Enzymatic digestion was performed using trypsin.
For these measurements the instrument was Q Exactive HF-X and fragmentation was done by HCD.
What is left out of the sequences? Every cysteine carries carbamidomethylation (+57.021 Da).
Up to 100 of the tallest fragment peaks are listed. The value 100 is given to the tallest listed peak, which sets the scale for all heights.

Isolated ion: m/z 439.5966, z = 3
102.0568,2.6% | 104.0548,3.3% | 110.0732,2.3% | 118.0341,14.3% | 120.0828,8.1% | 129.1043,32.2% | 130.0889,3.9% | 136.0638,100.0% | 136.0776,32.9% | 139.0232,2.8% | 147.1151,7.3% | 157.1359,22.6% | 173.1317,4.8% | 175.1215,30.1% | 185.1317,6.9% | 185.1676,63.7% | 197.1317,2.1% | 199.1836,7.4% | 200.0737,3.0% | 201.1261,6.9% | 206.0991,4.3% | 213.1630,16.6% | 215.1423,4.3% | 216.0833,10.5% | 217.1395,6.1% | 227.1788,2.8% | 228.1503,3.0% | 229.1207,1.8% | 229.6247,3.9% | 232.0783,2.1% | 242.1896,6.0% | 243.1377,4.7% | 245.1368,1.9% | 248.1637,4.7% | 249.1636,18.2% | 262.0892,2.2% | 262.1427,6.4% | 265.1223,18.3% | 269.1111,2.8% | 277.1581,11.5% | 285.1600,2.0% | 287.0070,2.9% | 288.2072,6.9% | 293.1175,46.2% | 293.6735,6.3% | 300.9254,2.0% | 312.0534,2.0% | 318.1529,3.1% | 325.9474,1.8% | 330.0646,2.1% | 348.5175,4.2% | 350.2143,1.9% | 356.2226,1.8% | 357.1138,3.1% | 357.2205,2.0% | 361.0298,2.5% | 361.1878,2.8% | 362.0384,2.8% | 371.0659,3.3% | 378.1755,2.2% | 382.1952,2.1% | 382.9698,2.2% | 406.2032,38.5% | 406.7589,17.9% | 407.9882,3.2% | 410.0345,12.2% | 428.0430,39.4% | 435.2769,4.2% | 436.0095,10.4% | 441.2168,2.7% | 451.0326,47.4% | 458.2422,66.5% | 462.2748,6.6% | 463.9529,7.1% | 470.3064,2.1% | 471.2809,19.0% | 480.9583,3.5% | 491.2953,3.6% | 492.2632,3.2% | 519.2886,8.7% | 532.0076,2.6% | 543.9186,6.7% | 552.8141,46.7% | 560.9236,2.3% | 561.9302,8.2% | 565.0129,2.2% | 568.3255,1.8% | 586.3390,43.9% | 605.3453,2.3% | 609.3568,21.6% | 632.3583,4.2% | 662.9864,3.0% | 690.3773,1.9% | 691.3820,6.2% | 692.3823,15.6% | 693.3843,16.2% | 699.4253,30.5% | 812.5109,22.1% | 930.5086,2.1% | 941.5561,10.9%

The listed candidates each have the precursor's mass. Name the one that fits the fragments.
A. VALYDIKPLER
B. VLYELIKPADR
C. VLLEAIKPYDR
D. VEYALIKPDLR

Result: B, VLYELIKPADR. Tally of matched b and y ions: 2 for A, 15 for B, 4 for C and 4 for D.

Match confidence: very high
Interpreted peaks: y1 175.1215, y3 361.1878, y4 458.2422, y4^2 229.6247, y5 586.3390, y5^2 293.6735, y6 699.4253, y6^2 350.2143, y7 812.5109, y7^2 406.7589, y8 941.5561, y8^2 471.2809, y9^2 552.8141, y10^2 609.3568, b2 213.1630, y4-NH3 441.2168, y5-H2O 568.3255, y5-NH3^2 285.1600, y8-H2O^2 462.2748, a2 185.1676, int(ELI) 356.2226, int(LYE) 406.2032, int(LYEL) 519.2886, imm E 102.0568, imm Y 136.0776